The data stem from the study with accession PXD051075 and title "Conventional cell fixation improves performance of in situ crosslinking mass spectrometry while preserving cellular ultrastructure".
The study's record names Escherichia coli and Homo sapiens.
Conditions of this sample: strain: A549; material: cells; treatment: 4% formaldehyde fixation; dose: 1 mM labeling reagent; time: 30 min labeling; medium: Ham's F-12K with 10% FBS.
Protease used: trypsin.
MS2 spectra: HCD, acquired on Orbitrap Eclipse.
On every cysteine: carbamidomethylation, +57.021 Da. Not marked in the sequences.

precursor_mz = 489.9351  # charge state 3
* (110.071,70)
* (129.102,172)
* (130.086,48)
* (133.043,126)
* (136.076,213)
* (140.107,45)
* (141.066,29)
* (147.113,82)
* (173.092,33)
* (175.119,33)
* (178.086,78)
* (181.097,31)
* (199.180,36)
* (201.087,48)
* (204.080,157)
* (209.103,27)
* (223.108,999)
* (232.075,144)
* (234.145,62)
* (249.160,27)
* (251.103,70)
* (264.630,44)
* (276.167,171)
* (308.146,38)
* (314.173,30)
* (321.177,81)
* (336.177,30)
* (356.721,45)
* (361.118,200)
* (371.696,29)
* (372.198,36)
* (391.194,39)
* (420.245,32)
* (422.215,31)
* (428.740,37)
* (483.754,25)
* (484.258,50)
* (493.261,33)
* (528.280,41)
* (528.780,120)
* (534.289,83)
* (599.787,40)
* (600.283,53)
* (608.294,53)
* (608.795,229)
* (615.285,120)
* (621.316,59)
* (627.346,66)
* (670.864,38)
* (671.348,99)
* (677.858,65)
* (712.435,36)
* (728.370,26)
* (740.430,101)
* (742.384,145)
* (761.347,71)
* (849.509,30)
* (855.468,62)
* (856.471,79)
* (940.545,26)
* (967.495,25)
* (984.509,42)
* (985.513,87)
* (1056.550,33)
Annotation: 110.071 (imm. H); 175.119 (y1); 199.180 (a2); 264.630 (y4++); 276.167 (y2); 308.146 (y5++); 314.173 (b5++); 391.194 (y3); 484.258 (prec-NH3+++); 615.285 (y5); 621.316 (y10++); 627.346 (b5); 677.858 (y11++); 712.435 (a6); 728.370 (y6); 740.430 (b6); 940.545 (b8)
ID: LIDREIISHDTR
Assignment confidence: 99%
Calculated monoisotopic mass: 1466.7841 Da; Error: -0.5 ppm; Share of listed intensity explained: 19%; From protein: NADH-cytochrome b5 reductase 3 (CYB5R3, P00387); Location: 47-58; Neutral mass: 1466.783 Da; Order not shown by the fragments: D3-E5
Likely interfering peptide: SYCAEIAHNVSSK/3 at m/z 489.23, with 147.113 (y1); 234.145 (y2); 251.103 (b2); 321.177 (y3); 420.245 (y4); 534.289 (y5); 671.348 (y6); 742.384 (y7); 855.468 (y8); 984.509 (y9)